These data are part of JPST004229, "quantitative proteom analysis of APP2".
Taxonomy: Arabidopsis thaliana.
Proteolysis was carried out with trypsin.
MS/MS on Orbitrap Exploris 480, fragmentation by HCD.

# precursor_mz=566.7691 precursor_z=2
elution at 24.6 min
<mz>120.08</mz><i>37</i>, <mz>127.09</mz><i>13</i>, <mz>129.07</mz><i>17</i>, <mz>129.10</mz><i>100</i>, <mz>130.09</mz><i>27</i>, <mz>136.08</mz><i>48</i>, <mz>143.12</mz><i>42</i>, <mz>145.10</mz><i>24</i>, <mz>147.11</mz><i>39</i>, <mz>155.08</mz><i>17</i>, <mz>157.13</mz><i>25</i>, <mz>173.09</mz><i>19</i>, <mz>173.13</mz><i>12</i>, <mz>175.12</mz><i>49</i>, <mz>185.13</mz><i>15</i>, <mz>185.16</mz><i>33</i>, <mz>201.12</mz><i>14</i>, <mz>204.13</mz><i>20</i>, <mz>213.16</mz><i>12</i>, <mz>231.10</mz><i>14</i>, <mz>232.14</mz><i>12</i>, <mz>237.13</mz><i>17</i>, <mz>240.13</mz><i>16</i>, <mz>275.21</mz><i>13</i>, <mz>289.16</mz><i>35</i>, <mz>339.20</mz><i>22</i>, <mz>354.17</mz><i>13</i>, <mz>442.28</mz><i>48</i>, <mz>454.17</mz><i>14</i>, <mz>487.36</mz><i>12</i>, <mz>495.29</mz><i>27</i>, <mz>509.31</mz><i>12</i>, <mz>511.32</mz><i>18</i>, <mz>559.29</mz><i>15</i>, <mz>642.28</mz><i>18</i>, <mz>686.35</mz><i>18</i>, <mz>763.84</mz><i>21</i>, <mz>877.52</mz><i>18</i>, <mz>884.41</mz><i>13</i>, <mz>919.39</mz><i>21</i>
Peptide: LADM(+15.99)EDPIGR (confidence 99%)
Modified residues: oxidation on M4 | Elemental formula: C46H77N13O18S | Monoisotopic mass: 1131.5230 Da | Bonds covered: 5 of 9 | Stretches of unproven order: L1-A2, D3-M4, E5-D6, P7-I8
Matched peaks:
y1 +R	175.12
y2 +G	232.14
y4 +PI	442.28
y6 +ED	686.35
b2 +LA	185.13
y8-CH4SO	884.41
a2	157.13